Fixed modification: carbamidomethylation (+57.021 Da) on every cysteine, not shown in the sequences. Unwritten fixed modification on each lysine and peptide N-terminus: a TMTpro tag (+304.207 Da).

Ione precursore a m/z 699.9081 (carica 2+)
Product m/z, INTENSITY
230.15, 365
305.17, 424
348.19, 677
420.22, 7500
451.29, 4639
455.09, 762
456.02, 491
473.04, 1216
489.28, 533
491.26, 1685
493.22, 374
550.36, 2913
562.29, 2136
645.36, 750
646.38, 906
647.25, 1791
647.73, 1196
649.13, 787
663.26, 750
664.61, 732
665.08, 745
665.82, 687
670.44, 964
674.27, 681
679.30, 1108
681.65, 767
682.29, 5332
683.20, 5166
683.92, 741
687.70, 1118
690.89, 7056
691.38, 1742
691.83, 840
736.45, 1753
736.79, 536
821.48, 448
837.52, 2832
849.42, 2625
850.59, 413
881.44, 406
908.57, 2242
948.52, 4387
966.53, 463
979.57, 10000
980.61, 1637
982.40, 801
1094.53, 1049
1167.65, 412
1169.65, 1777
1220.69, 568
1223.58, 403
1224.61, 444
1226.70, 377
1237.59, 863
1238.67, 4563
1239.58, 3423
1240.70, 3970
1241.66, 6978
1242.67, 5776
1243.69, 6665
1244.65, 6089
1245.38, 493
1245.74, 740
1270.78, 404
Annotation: 451.29: y1 +K, 550.36: y2 +V, 679.30: y3 +E, 736.45: y4 +G, 837.52: y5 +T, 908.57: y6 +A, 979.57: y7 +A, 420.22: b1 +D, 491.26: b2 +A, 562.29: b3 +A, 663.26: b4 +T, 849.42: b6 +GE, 948.52: b7 +V, 645.36: b4-18, 646.38: b4-17, 821.48: a6, 690.89: p-18(2+), 850.59: b6 iso1, 980.61: y7 iso1
Plausible peptides: {"DAATGEVK": "99%"}
Theoretical neutral mass: 1397.8011 Da
Mass error: +0.4 ppm
Explained intensity: 43%
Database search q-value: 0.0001
Taxon: Streptomyces formicae

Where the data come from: The sample analysed here came from Streptomyces formicae. Sample details: material: whole-cell biomass; medium: SFM agar; time: 5 days growth. Proteins were digested with trypsin. The instrument in this experiment was Orbitrap Eclipse; ions were fragmented by CID. Fragment m/z values are accurate only to about 0.5.